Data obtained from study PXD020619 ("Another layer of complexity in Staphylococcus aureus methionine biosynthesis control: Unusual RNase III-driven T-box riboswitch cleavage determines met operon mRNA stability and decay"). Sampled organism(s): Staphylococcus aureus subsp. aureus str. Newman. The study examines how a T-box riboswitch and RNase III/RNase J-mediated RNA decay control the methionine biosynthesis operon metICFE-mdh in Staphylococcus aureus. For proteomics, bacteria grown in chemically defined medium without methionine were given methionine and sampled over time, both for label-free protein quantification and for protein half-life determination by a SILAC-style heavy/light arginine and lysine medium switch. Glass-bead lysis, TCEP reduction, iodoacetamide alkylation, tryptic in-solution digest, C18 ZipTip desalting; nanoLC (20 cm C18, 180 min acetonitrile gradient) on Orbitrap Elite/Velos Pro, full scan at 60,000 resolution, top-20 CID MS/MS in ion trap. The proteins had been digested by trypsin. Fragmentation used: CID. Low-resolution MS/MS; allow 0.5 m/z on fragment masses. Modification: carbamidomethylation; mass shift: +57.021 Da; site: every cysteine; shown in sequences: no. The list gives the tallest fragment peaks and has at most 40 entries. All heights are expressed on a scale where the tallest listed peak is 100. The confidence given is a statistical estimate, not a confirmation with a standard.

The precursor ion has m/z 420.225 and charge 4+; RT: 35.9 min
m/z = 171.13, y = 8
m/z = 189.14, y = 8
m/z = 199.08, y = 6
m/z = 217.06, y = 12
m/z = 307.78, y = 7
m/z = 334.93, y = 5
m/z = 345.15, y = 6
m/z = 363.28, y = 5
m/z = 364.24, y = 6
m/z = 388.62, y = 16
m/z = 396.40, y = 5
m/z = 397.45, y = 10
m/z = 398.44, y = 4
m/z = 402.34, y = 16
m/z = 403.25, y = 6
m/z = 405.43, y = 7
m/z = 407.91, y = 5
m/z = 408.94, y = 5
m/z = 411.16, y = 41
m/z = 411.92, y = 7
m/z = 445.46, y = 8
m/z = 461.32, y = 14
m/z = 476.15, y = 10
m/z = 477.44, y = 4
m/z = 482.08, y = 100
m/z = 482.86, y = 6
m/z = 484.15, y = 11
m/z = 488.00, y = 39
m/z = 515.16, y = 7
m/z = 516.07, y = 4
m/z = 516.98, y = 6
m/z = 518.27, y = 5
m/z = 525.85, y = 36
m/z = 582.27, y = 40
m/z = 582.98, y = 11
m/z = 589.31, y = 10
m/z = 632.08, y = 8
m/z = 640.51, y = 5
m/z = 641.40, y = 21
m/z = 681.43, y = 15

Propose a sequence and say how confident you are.
SEQAVIEGHPLHPGAK(+8.01) [0.99]

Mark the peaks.
189.14 a2, 199.08 b2-H2O, 217.06 b2, 345.15 b3, 388.62 y11+++, 407.91 b8++, 461.32 y9++, 476.15 b9++, 488.00 y14+++, 515.16 b5, 525.85 y10++, 582.27 y11++, 632.08 y12++

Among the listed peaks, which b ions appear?
b2, b3, b5, b8 and b9.

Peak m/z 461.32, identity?
Ion y9++ is the peak at m/z 461.32: the last 9 residues (GHPLHPGAK), charge 2+.

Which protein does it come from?
Aerobactin biosynthesis IucA/IucC family protein (NWMN_2082, A0A0H3K9S8), residues 197 to 212.